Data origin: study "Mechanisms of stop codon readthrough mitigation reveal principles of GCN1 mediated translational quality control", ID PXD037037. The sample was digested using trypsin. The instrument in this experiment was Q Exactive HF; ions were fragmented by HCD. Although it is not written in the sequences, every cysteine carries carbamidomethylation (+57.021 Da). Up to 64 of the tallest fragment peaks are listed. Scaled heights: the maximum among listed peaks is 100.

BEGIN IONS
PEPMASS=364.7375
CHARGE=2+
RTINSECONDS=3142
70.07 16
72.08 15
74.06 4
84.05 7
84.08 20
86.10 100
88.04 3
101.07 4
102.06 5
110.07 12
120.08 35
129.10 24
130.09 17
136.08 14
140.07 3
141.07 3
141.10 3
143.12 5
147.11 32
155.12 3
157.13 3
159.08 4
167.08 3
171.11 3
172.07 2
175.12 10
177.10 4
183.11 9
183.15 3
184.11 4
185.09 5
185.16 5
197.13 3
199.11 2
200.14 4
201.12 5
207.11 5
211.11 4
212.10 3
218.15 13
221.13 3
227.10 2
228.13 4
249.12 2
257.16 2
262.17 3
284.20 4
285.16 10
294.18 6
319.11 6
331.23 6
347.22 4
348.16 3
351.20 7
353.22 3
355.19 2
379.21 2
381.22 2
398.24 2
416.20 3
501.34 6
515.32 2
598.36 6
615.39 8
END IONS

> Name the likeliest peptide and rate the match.
LNGLLAK
Confidence: secure
Could also be: n/a

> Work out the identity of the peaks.
y1 +K (147.11); y2 +A (218.15); y3 +L (331.23); y5 +GL (501.34); y6 +N (615.39); b2 +LN (228.13); b3 +G (285.16); b4 +L (398.24); y1-18 (129.10); y1-17 (130.09); y2-17 (201.12); y6-17 (598.36); b2-17 (211.11); b4-17 (381.22); a2 (200.14); a3 (257.16); internal-GL-28 (143.12); internal-GL (171.11); internal-NG (172.07); internal-GLL (284.20); imm K-17 (84.08); imm L/I (86.10)

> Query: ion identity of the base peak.
m/z 86.10: imm L/I, the immonium ion of leucine or isoleucine.

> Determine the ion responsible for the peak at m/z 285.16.
Ion: b3. m/z: 285.16. Corresponds to the first 3 residues (LNG), charge 1+.

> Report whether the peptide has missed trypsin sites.
Zero.